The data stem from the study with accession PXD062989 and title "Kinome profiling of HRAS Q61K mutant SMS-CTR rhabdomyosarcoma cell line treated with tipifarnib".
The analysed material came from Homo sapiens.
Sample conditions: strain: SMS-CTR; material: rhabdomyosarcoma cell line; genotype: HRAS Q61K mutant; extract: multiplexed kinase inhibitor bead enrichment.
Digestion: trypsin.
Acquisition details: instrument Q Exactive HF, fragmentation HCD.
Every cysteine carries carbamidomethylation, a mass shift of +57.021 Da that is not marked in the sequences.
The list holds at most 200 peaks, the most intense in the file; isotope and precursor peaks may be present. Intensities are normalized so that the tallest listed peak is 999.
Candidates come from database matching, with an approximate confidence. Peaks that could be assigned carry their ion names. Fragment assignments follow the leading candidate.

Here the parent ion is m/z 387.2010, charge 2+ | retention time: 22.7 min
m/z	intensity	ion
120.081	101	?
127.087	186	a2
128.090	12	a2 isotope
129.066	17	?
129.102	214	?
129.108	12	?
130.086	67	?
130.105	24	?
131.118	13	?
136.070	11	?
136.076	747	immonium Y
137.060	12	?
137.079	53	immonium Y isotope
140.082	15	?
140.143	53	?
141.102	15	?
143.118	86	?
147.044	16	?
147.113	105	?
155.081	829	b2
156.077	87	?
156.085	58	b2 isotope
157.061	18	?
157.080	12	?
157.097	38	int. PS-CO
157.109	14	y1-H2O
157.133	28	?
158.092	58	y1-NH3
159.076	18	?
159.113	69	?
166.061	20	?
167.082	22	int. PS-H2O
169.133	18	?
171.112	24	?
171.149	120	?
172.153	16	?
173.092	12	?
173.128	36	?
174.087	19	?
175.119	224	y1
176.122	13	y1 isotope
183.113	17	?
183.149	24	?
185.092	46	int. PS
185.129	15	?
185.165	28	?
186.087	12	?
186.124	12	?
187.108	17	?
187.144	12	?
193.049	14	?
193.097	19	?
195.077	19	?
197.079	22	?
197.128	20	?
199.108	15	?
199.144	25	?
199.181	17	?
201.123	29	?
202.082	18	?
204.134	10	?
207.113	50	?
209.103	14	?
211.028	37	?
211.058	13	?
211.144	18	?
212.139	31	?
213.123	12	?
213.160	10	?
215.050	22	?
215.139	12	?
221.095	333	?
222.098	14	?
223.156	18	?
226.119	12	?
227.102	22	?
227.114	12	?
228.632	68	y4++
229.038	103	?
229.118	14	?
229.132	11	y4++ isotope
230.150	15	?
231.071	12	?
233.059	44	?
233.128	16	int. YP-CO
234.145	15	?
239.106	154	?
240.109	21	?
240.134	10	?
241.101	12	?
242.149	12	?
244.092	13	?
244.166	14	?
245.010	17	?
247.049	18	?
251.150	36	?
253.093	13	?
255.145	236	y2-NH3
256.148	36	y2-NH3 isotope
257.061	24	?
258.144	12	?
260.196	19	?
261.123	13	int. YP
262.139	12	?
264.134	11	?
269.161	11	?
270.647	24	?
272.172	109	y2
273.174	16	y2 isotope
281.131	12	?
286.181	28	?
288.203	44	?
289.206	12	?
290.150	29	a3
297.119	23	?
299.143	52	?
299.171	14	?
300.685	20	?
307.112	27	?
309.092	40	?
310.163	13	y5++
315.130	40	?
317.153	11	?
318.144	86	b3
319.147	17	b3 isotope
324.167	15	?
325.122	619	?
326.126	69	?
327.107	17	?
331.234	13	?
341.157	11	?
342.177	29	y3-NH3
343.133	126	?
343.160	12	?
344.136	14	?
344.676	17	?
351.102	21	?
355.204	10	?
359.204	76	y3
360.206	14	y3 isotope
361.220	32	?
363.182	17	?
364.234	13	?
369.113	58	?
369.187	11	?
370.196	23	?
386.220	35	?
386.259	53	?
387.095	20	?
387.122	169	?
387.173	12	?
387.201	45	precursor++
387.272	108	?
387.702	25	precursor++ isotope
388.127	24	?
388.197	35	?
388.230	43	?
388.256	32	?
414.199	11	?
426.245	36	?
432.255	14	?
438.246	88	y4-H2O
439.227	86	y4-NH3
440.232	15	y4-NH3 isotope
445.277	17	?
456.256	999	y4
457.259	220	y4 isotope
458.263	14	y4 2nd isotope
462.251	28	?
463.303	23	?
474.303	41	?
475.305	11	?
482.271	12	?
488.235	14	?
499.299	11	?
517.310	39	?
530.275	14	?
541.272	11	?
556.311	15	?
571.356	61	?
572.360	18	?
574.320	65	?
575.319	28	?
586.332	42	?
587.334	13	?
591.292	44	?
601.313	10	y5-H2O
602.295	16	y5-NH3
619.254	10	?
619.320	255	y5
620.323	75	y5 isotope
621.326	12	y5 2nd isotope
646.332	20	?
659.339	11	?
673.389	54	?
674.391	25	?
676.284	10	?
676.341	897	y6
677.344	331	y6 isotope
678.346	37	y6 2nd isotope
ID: PGYPSPR
Probability: 0.99
Also possible: none close
Modifications: none; Molecular formula: C35H52N10O10; Theoretical neutral mass: 772.3868 Da; Precursor error: +0.9 ppm; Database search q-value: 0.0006; Organism: Homo sapiens